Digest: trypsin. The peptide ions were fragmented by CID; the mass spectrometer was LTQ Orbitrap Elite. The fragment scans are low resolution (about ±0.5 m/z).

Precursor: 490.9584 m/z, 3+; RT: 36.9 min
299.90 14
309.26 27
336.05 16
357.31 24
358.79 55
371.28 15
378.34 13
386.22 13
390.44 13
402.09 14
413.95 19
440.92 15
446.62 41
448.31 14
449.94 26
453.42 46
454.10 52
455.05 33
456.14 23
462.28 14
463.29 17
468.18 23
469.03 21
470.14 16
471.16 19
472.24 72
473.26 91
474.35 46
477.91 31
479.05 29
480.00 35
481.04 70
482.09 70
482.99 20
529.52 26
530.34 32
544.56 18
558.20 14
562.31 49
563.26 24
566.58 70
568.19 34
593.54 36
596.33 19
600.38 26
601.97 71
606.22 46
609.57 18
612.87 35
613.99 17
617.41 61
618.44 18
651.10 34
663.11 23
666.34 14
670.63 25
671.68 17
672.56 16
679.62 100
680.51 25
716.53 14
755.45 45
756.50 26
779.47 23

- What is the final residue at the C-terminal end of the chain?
  Lysine, written K.

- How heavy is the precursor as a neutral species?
  Using (m/z − 1.00728) × 3, the mass is 1469.853 Da.

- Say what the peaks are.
  y4 530.34, y5 +S 617.41, y6 +V 716.53, y6^2 358.79, y8^2 +LE 480.00, y9^2 +V 529.52, y10^2 +K 593.54, y11^2 +D 651.10, y12^2 +G 679.62, y12^3 453.42, b7 755.45, b7^2 378.34, b12^2 663.11, y5 isotope 618.44, b7 isotope 756.50

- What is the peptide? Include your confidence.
  * LGDKVLEVSNLRK	very strong